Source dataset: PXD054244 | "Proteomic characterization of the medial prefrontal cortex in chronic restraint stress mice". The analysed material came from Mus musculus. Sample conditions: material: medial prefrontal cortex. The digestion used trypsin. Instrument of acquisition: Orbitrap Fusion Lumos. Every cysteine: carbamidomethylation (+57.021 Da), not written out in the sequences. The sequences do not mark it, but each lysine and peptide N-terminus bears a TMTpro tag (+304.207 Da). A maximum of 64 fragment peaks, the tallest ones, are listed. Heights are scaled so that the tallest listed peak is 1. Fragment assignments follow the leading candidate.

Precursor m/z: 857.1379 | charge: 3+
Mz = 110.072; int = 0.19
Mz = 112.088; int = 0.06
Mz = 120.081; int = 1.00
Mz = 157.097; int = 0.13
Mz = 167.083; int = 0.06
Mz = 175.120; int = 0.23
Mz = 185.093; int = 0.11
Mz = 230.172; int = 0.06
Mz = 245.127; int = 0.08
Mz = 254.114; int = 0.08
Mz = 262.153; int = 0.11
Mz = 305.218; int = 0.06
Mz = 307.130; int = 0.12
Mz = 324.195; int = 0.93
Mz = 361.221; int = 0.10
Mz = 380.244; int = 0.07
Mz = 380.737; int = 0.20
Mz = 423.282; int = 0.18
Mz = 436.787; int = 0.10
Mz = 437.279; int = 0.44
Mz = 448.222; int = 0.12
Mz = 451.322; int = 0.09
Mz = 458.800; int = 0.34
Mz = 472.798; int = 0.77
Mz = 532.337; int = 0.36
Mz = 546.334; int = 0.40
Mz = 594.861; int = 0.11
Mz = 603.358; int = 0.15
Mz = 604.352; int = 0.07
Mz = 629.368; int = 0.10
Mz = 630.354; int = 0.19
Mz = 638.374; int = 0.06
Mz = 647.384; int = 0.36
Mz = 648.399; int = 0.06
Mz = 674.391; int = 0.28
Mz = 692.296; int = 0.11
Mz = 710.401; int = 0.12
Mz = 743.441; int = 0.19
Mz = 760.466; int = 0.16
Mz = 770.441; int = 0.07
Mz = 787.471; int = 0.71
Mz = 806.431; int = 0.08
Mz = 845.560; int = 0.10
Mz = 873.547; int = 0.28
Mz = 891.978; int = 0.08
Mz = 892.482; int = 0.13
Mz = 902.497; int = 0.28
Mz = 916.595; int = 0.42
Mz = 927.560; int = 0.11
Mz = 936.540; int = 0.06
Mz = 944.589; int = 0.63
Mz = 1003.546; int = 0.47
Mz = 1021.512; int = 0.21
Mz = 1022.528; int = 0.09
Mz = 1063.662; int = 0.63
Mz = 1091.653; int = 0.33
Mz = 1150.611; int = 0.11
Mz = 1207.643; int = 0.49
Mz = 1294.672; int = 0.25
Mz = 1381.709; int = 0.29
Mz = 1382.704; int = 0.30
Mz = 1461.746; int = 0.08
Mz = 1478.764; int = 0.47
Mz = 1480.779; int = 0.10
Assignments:
ion	m/z
imm R-NH3	112.088
imm F	120.081
int(PS-CO)	157.097
int(PS-H2O)	167.083
y1	175.120
int(PS)	185.093
y2-NH3	245.127
y2	262.153
cleaved tag	305.218
b3^2+	324.195
y3	361.221
b4^2+	380.737
b5^2+	437.279
b6^2+	472.798
b7^2+	546.334
b8^2+	594.861
y5	603.358
b3-H2O	629.368
b3-NH3	630.354
b9^2+	638.374
b3	647.384
y6	674.391
b11^2+	710.401
b4-NH3	743.441
b4	760.466
y7-NH3	770.441
y7	787.471
a5	845.560
b5	873.547
b14^2+	891.978
b14^2+ M+1	892.482
y8	902.497
a6	916.595
b6-NH3	927.560
b6	944.589
y9	1003.546
a7	1063.662
b7	1091.653
y10	1150.611
y11	1207.643
y12	1294.672
y13	1381.709
y13 M+1	1382.704
y14-NH3	1461.746
y14	1478.764
Interpretation: RADILAFPSSGFTDLAEIVSR
ID confidence: high, 99%
Could also be: nothing close
Molecular formula: C109[13C]7H186N28[15N]2O35 | Theoretical neutral mass: 2568.3872 Da | Mass error: +1.8 ppm | Share of listed intensity explained: 84% | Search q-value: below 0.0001 | Protein's organism: Mus musculus | Observed mass: 2568.392 Da